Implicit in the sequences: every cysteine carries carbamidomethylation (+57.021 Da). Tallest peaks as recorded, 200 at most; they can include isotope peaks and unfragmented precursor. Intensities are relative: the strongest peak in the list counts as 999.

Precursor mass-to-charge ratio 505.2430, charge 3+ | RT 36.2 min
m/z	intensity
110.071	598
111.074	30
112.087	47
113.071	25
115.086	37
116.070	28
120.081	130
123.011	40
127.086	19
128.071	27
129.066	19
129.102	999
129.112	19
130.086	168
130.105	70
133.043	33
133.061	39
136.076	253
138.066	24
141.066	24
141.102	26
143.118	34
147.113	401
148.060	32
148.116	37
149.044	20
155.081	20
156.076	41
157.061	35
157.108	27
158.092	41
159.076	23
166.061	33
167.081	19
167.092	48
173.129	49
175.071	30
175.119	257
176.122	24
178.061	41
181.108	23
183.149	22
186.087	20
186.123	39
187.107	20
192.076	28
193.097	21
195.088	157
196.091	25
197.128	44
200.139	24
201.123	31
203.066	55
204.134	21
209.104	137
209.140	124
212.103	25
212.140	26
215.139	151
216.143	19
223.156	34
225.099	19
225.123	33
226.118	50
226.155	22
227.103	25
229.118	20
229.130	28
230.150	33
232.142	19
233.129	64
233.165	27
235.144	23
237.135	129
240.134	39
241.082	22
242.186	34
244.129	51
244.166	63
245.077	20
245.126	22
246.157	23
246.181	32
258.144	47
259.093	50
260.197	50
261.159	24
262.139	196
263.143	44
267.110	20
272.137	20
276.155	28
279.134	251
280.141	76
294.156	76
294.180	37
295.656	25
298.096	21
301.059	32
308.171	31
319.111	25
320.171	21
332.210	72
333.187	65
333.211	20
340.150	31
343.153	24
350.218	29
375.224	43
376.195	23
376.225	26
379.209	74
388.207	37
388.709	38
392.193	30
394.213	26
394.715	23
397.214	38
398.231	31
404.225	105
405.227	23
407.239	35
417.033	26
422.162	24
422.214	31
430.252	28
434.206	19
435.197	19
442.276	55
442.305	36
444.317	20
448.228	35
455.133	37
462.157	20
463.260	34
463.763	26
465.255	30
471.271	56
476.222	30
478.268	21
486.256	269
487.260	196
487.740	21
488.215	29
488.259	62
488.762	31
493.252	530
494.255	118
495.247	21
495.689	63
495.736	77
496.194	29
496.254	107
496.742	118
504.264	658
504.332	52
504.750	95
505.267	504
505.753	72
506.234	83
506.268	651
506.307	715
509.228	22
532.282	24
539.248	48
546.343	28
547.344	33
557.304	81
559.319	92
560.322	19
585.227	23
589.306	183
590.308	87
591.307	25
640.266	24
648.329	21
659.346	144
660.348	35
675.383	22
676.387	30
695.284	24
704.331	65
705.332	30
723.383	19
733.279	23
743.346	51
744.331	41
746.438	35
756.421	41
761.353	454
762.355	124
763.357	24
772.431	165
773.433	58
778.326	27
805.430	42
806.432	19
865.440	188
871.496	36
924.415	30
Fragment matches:
ion	m/z
imm H	110.071
imm H 13C	111.074
imm R-17	112.087
imm R	129.112
imm Y	136.076
y1-18	157.108
y1-17	158.092
y1	175.119
y1 13C	176.122
a2	181.108
b2	209.104
y2-17	245.126
b6^2	295.656
int. HAV	308.171
y3	333.187
b4	379.209
y4	404.225
y4 13C	405.227
int. HAVN	422.214
a5	465.255
b5-17	476.222
b5	493.252
b5 13C	494.255
y5	532.282
y6	589.306
y6 13C	590.308
y6 13C2	591.307
y7	704.331
y7 13C	705.332
y8-18	743.346
y8-17	744.331
y8	761.353
y8 13C	762.355
y8 13C2	763.357
y9	924.415
Matches: {"AHAVNPYGDGQAASR": 0.99}
Mods: none
Chemical formula: C63H96N22O22
Monoisotopic mass: 1512.7070 Da
Mass error: +0.1 ppm
Bond coverage: 11 of 14
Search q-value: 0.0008
Residues whose order the peaks leave open: A1-H2, A3-V4, A13-S14

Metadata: Digestion protease: trypsin. Acquisition details: instrument Orbitrap Exploris 480, fragmentation HCD.